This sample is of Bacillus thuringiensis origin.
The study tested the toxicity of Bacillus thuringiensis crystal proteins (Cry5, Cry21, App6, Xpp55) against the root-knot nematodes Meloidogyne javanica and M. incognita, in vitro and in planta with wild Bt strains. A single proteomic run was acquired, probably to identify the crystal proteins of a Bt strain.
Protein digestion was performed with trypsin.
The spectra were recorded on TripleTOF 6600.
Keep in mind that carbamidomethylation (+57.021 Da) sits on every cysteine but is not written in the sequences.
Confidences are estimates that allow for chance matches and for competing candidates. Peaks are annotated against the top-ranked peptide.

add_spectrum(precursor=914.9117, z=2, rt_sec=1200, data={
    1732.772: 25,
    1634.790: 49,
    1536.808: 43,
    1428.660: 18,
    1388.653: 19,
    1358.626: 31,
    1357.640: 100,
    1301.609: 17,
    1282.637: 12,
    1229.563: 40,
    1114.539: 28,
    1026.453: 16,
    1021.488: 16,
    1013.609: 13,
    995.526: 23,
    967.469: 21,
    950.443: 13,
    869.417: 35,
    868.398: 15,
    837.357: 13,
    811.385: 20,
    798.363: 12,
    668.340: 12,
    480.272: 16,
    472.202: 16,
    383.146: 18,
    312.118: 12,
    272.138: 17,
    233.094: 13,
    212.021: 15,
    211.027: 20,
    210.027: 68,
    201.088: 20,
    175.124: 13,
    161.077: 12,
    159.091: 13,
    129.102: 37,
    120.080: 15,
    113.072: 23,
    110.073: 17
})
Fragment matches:
* 120.08 = Imm-F
* 129.10 = y1-H2O
* 201.09 = b2
* 312.12 = b3-H2O
* 472.20 = b5
* 480.27 = y4
* 811.39 = y7
* 868.40 = y8
* 950.44 = y9-NH3
* 967.47 = y9
* 1114.54 = y10
* 1229.56 = y11
* 1357.64 = y13
* 1428.66 = y14
Suggested sequence: EAEAAGADFVGDTDYIGK, probability 99%
Precursor error: -4.1 ppm; Bonds covered: 9 of 17; Organism: Bacillus thuringiensis; Neutral mass: 1827.809 Da; Order not shown by the fragments: E1-A2, E3-A4, G6-A7, D12-D14, Y15-K18